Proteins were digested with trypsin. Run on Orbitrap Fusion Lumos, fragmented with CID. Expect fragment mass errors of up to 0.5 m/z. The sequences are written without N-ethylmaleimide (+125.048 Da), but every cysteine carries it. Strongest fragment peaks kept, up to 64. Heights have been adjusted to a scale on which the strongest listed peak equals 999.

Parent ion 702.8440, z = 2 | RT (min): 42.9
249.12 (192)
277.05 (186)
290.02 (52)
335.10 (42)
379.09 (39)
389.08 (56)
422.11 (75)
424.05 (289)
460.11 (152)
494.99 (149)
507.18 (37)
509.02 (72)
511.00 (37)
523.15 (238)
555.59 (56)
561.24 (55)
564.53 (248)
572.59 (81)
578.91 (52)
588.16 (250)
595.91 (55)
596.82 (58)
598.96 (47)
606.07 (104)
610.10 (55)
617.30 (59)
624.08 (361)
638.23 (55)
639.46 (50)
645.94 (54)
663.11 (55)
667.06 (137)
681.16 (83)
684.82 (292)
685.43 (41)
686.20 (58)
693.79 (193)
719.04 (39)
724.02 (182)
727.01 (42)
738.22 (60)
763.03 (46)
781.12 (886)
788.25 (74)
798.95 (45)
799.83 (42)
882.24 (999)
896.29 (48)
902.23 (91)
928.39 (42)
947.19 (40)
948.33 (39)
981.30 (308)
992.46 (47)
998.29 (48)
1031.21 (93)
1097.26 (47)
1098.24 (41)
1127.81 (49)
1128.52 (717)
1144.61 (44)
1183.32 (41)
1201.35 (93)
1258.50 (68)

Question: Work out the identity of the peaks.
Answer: {"335.10": "y3 +MGK", "422.11": "y4 +S", "509.02": "y5 +S", "610.10": "y6 +T", "667.06": "y7 +G", "724.02": "y8 +G", "781.12": "y9 +G", "882.24": "y10 +T", "981.30": "y11 +V", "1128.52": "y12 +F", "564.53": "y12++", "277.05": "b2 +YI", "424.05": "b3 +F", "523.15": "b4 +V", "624.08": "b5 +T", "681.16": "b6 +G", "738.22": "b7 +G", "896.29": "b9 +GT", "1201.35": "b12 +SSM", "1258.50": "b13 +G", "763.03": "y9-H2O", "606.07": "b5-H2O", "663.11": "b6-H2O", "1183.32": "b12-H2O", "249.12": "a2", "494.99": "a4", "693.79": "precursor-H2O++"}

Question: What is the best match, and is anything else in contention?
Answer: YIFVTGGGTSSMGK
Estimated confidence: near certain

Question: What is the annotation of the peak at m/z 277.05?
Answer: Ion b2 is the peak at m/z 277.05: the first 2 residues (YI), charge 1+.

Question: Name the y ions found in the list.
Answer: y3, y4, y5, y6, y7, y8, y9, y10, y11 and y12.

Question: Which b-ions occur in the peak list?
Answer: b2, b3, b4, b5, b6, b7, b9, b12 and b13.